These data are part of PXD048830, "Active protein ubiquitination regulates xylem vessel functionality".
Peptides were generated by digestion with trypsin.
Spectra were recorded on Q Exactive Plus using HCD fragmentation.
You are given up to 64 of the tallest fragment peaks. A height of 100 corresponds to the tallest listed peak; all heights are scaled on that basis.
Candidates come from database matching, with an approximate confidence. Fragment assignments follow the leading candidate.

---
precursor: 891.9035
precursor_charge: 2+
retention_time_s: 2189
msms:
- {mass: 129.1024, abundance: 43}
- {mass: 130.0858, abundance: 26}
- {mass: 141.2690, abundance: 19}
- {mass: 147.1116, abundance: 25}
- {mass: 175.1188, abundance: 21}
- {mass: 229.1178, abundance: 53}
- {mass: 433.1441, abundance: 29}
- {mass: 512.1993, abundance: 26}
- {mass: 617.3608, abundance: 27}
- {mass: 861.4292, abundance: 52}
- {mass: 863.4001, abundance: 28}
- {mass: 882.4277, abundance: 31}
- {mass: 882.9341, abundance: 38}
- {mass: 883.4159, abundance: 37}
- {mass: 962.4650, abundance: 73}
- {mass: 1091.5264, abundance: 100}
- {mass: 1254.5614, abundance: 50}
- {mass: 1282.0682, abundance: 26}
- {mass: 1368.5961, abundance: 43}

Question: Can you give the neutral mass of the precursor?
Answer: (m/z − 1.00728) × 2 = 1781.792 Da.

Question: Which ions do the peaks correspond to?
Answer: 147.1116 (y(1) +K); 617.3608 (y(4) +DLK(gg)); 861.4292 (y(6) +DE); 962.4650 (y(7) +T); 1091.5264 (y(8) +E); 1254.5614 (y(9) +Y); 229.1178 (b(2) +LD); 129.1024 (y(1)-H2O); 130.0858 (y(1)-NH3); 512.1993 (b(5)-NH3)

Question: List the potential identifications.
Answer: LDADNYETDEDLK(gg)K (confidence 99%)

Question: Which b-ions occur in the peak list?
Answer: b2.